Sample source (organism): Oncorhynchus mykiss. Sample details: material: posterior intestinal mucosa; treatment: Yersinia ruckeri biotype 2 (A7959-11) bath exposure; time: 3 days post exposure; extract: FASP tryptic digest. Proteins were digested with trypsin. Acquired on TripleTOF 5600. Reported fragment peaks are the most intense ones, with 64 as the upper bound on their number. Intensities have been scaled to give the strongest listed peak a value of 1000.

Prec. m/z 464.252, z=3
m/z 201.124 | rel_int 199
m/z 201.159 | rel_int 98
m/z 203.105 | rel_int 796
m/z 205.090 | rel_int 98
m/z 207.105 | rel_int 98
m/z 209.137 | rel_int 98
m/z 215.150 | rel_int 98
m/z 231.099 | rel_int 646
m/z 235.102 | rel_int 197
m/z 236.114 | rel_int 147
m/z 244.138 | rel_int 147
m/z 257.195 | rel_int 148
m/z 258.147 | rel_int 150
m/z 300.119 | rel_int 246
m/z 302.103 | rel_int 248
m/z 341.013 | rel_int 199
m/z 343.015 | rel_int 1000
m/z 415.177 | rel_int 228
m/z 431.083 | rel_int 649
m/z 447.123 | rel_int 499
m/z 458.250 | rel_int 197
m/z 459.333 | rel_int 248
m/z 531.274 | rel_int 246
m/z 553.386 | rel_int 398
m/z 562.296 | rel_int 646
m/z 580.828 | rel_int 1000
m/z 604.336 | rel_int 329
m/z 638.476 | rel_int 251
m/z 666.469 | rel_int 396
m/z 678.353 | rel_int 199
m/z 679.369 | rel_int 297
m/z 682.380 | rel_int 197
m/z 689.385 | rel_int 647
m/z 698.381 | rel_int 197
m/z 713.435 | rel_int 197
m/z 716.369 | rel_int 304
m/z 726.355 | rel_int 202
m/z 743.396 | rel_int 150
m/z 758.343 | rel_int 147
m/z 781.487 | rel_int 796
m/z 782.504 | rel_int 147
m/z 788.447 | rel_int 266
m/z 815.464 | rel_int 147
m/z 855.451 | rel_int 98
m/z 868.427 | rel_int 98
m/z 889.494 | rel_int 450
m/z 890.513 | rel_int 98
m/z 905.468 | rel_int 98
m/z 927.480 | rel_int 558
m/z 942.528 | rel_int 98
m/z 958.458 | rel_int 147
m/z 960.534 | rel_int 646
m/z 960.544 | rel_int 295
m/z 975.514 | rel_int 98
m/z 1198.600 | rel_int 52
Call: TESIATVDDAIKK
Match confidence: confident, 99%
PTMs: none
Calculated monoisotopic mass: 1389.7351 Da
Share of listed intensity explained: 33%
Residues the ladder does not order: T1-E2, S3-I4, A10-K13
Identified fragments:
m/z 203.105: a2
m/z 231.099: b2
m/z 257.195: y2-18
m/z 300.119: b3-18
m/z 458.250: p-18^3
m/z 459.333: y4
m/z 580.828: y11^2
m/z 689.385: y6
m/z 788.447: y7
m/z 889.494: y8
m/z 942.528: y9-18
m/z 960.534: y9